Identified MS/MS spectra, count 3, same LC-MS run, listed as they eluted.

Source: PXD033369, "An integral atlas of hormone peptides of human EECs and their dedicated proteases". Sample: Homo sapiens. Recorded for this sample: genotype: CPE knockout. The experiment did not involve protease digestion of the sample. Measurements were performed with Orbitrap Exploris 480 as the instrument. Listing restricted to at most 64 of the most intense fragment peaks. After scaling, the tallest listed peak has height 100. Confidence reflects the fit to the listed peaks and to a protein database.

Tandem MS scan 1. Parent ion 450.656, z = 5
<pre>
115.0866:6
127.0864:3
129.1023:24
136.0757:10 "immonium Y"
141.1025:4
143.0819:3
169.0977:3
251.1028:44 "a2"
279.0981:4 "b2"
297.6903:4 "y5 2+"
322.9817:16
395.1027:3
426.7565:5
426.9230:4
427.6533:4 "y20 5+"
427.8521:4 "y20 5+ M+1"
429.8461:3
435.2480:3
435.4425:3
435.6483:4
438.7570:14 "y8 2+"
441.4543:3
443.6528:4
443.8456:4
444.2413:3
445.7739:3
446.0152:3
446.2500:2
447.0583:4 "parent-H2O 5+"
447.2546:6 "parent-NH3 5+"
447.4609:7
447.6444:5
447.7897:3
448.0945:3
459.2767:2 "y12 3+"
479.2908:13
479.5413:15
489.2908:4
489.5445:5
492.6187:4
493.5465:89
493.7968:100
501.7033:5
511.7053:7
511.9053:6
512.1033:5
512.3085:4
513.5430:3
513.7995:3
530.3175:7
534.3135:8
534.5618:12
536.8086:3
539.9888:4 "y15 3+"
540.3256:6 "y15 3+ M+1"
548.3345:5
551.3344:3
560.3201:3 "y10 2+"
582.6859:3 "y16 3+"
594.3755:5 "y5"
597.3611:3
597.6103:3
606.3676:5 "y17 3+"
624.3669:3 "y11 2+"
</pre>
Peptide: DYGPAKGGKKKKDPNAPKRPP
Match probability: 90%
Mods: none
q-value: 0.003
Organism: Homo sapiens
Measured neutral mass: 2248.244 Da

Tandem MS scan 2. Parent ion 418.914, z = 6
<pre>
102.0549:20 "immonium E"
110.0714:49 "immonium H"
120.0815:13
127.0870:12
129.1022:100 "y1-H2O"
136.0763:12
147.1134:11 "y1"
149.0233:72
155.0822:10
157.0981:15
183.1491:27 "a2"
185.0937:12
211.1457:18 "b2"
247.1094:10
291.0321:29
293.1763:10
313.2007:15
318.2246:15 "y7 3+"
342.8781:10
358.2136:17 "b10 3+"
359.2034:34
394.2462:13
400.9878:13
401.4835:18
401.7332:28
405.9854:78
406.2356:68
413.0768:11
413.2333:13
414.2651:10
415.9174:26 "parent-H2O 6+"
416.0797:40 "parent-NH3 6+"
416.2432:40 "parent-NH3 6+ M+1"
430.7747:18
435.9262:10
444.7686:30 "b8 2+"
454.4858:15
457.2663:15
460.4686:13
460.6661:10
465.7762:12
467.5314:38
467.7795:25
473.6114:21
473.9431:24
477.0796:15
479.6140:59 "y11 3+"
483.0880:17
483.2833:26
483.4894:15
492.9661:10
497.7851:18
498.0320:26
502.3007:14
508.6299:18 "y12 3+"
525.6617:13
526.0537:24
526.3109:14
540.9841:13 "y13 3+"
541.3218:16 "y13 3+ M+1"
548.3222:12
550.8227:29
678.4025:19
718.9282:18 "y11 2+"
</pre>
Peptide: PLAKDLLHPSPEEEKRKHKKK
Match probability: 90%
Mods: none
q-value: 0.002
Organism: Homo sapiens
Measured neutral mass: 2507.440 Da

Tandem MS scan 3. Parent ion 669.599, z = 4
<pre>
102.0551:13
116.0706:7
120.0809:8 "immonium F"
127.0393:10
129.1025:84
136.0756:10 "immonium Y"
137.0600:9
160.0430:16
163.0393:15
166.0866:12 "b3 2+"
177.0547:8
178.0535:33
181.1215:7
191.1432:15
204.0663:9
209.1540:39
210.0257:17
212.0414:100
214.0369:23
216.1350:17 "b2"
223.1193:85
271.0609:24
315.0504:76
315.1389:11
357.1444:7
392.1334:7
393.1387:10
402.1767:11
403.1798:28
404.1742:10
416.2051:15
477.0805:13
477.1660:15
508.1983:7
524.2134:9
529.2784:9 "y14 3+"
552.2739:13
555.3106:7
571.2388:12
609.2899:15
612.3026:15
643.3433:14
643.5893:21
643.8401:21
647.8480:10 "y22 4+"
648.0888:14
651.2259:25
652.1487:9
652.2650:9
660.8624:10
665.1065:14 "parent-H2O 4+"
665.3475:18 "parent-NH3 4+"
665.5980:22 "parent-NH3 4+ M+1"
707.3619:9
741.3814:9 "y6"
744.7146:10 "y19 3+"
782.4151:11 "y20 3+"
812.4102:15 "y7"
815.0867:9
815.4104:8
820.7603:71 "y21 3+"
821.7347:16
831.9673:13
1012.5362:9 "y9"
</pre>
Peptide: SKDLLFRDDTKC[Carbamidomethyl]LASIAKKTYDS
Match probability: 90%
Mods: carbamidomethylation on C12
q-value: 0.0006
Organism: Bos taurus
Measured neutral mass: 2674.367 Da